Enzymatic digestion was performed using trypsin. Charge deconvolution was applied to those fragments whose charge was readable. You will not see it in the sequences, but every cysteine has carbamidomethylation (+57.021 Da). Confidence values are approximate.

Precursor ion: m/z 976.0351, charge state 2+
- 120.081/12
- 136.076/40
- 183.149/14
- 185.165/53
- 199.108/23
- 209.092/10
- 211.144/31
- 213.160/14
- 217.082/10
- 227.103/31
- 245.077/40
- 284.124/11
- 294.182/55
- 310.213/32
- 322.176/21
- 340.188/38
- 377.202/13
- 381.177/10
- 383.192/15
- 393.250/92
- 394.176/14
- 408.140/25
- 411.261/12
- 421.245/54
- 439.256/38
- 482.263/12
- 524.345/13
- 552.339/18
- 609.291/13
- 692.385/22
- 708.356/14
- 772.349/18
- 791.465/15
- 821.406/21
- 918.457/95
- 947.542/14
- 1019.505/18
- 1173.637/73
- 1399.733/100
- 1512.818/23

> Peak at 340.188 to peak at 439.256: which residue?
Delta = 99.068; match: valine (V) (residue mass 99.068).

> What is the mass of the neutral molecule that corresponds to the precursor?
1950.056 Da. Working: subtract the proton mass 1.00728 from the m/z, then multiply by 2.

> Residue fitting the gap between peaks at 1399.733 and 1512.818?
The two peaks differ by 113.085; this matches leucine or isoleucine (L/I), residue mass 113.084.

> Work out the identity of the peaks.
183.149 = int(PL-CO); 185.165 = int(LV-CO); 199.108 = a2+; 209.092 = b2-H2O+; 211.144 = int(PL); 213.160 = int(LV); 227.103 = b2+; 284.124 = int(PEG); 310.213 = int(PLV); 322.176 = b3-H2O+; 340.188 = b3+; 377.202 = y3+; 383.192 = int(PEGV); 411.261 = a4+; 421.245 = b4-H2O+; 439.256 = b4+; 482.263 = int(PEGVV); 524.345 = a5+; 552.339 = b5+; 609.291 = int(PEPEGV); 692.385 = y6+; 947.542 = y9+; 1173.637 = y11+; 1399.733 = y13+; 1512.818 = y14+

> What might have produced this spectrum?
EPLVLPEPEGVVTTLTEK
Posterior probability: 0.99

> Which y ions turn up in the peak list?
y3, y6, y9, y11, y13 and y14.